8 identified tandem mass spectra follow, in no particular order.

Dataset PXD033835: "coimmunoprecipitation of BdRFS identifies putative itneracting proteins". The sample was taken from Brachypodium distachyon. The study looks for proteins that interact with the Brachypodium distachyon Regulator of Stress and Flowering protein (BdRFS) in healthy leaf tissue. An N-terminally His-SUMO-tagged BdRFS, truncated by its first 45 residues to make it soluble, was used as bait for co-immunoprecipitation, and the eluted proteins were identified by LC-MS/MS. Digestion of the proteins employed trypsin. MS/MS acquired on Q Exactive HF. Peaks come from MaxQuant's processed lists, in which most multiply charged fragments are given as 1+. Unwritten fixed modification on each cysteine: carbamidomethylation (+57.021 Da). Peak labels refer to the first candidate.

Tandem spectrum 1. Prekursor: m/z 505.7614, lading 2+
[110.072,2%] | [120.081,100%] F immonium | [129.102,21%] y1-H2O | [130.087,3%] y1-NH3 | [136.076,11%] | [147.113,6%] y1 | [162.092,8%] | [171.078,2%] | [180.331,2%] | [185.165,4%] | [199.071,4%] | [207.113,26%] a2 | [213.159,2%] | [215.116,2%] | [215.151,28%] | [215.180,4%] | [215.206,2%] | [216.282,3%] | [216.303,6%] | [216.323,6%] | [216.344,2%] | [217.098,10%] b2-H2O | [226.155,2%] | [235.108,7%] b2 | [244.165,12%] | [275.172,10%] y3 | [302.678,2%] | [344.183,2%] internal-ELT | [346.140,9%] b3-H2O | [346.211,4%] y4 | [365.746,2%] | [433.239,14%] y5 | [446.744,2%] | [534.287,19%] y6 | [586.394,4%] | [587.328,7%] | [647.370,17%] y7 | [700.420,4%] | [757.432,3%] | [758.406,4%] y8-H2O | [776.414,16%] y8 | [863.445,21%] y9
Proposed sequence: FSELTSAGAK
Confidence: 0.99
Molecular formula: C44H71N11O16
Protein's organism: Brachypodium distachyon
Precursor neutral mass: 1009.508 Da

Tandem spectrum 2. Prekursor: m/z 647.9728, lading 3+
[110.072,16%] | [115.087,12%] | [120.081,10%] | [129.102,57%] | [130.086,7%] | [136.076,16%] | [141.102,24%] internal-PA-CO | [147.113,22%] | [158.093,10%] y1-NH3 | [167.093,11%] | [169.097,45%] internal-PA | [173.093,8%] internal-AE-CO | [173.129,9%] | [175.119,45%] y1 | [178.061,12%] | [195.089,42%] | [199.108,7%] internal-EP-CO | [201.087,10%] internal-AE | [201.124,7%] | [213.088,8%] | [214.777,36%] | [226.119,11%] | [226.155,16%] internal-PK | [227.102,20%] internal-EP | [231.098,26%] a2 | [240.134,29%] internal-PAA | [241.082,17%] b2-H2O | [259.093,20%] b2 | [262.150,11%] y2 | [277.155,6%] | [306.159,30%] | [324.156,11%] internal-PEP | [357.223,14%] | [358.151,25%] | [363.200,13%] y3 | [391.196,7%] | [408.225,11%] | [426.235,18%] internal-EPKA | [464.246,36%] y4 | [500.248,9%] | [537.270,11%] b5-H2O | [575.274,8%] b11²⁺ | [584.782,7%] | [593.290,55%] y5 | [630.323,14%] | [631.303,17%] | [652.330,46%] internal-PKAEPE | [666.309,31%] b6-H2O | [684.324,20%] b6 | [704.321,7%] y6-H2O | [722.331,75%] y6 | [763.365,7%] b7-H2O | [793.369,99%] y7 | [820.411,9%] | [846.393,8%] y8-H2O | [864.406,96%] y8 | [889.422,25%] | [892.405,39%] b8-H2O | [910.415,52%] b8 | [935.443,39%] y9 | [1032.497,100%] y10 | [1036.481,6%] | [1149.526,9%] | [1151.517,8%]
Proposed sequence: EEPKAEPEPAAAEETTSR
Confidence: 0.99
Molecular formula: C80H128N22O34
Protein's organism: Brachypodium distachyon
Precursor neutral mass: 1940.897 Da

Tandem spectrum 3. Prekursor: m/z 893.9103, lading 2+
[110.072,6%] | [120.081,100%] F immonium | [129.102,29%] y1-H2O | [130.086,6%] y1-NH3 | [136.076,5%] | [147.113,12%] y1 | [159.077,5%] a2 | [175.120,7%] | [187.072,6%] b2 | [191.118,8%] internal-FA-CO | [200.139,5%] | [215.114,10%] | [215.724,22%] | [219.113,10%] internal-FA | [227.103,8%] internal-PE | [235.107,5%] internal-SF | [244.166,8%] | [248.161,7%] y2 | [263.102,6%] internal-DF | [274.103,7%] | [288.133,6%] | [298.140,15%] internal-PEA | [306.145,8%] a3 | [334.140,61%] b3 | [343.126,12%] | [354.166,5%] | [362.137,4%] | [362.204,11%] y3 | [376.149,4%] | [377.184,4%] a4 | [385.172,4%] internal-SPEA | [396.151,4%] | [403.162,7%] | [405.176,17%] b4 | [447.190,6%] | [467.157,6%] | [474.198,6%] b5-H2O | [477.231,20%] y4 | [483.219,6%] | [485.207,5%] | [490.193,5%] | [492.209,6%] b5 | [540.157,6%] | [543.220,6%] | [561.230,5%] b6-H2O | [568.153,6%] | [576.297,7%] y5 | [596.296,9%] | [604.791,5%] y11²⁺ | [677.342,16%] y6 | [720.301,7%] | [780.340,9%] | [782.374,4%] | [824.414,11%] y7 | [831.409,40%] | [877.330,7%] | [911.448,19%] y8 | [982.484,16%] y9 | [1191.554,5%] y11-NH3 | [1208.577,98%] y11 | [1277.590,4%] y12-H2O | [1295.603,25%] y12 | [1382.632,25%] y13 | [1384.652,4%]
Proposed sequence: ADFASSPEASFTVDNTK
Confidence: 0.99
Molecular formula: C77H115N19O30
Protein's organism: Brachypodium distachyon
Precursor neutral mass: 1785.806 Da

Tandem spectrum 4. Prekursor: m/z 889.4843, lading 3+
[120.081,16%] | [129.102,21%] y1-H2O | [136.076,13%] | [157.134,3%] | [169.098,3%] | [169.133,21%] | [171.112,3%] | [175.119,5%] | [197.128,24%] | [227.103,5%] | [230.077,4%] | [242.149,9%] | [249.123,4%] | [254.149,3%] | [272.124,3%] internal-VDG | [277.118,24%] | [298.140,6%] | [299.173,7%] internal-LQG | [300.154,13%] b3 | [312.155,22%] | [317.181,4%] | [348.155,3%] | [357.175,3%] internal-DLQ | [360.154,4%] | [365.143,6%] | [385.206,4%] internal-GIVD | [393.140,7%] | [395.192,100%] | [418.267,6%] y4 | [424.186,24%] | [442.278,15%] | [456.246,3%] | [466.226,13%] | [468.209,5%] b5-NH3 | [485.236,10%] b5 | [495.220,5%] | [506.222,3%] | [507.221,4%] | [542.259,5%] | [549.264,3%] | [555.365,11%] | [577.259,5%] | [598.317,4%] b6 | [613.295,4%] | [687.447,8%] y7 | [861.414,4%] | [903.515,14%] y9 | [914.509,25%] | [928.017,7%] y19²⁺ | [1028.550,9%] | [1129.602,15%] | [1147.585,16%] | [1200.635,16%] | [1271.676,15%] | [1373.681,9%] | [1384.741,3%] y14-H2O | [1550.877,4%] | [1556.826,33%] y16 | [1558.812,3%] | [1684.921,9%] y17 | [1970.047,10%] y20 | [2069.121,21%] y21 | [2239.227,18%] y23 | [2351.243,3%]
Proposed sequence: ADLQGIVDGLKPGGNTNITDGLVTGLK
Confidence: 0.90
Molecular formula: C115H196N32O40
Protein's organism: Brachypodium distachyon
Precursor neutral mass: 2665.431 Da

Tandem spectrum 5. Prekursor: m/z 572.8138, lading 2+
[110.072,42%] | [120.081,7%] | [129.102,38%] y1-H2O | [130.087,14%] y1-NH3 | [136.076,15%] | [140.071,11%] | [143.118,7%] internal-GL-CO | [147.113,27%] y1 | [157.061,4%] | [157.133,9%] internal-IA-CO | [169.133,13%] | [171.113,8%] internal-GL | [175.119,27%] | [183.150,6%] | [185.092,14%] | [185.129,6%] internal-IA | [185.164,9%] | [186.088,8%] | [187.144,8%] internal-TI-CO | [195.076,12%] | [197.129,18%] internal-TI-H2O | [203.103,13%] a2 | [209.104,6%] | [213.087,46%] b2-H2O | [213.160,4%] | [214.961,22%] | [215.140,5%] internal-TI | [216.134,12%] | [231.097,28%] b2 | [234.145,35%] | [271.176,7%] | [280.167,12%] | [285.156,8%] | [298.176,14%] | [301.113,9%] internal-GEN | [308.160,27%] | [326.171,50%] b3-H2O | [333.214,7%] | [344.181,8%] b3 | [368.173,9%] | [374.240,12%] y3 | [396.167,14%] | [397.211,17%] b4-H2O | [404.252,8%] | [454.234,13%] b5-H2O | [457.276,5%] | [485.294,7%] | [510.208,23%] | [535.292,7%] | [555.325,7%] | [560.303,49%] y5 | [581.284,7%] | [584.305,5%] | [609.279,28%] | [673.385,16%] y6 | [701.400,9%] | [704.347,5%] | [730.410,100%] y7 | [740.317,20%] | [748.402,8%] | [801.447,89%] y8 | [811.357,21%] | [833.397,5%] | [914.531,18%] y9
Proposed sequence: ETIAGLGENIK
Confidence: 0.99
Molecular formula: C49H85N13O18
Protein's organism: Brachypodium distachyon
Precursor neutral mass: 1143.613 Da

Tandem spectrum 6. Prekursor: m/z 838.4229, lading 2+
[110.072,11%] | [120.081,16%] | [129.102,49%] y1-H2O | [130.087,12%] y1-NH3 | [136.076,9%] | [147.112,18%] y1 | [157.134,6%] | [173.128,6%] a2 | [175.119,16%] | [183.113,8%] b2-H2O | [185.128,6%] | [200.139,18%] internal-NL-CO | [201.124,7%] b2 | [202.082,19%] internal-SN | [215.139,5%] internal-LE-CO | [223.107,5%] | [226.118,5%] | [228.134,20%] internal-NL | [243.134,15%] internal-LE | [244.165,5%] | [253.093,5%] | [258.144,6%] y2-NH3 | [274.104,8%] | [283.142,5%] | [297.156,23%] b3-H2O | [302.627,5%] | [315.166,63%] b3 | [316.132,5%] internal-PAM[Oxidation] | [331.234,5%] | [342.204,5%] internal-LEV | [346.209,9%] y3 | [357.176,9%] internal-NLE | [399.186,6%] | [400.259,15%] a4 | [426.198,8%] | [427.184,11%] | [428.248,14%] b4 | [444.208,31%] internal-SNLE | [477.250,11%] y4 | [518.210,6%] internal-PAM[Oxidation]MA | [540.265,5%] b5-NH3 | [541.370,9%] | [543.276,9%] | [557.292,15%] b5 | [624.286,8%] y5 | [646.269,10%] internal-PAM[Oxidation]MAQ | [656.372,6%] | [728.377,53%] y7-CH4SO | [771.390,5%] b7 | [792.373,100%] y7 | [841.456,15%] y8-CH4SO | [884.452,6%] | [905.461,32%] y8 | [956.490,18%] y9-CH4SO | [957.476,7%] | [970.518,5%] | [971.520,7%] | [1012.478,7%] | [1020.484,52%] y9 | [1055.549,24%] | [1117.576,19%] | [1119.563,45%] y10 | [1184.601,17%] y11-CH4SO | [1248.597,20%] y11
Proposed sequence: ISNLEVDLPAM[Oxidation]MAQK
Confidence: 0.95
Other contenders: ISNLEVDLPAMM[Oxidation]AQK - 0.05
Molecular formula: C71H122N18O24S2
Protein's organism: Brachypodium distachyon
Precursor neutral mass: 1674.831 Da

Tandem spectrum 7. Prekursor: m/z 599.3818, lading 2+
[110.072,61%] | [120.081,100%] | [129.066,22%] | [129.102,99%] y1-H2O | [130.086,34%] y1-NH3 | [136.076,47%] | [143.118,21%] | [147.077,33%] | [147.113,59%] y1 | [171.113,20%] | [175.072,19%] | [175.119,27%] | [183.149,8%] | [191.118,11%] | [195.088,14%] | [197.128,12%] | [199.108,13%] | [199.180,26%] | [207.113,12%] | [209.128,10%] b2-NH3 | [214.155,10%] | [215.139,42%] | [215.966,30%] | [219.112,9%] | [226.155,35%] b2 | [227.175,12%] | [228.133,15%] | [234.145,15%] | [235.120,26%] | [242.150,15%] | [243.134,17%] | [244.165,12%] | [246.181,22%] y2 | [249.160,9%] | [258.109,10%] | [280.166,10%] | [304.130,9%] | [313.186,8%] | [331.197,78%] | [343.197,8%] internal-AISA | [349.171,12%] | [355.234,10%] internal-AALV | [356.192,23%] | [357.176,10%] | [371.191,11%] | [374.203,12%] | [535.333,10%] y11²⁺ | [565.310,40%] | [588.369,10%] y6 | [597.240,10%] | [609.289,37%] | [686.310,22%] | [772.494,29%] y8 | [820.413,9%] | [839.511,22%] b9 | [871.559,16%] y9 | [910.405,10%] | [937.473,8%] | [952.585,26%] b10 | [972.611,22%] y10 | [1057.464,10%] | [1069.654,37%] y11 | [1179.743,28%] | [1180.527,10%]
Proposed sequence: KPTVAISAALVK
Confidence: 0.99
Molecular formula: C55H100N14O15
Protein's organism: Brachypodium distachyon
Precursor neutral mass: 1196.749 Da

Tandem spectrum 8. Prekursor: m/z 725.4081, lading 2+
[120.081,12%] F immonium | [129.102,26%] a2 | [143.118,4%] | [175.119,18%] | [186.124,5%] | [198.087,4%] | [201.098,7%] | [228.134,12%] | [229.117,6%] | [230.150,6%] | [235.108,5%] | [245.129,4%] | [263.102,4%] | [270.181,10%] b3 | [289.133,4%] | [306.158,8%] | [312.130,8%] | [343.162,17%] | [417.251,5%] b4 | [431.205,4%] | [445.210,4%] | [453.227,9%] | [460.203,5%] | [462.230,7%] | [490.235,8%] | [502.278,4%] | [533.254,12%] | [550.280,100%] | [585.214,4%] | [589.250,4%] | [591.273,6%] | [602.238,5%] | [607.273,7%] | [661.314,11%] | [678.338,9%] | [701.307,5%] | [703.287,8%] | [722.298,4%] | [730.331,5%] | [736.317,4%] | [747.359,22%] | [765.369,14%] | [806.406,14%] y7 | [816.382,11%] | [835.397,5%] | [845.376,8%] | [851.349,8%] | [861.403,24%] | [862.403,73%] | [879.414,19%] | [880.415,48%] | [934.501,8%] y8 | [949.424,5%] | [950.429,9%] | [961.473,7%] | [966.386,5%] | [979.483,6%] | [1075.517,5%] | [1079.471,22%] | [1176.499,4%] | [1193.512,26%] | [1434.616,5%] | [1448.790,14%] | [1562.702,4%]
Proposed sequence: GVLFVKPGQDVYK
Confidence: 0.90
Molecular formula: C69H108N16O18
Protein's organism: Brachypodium distachyon
Precursor neutral mass: 1448.802 Da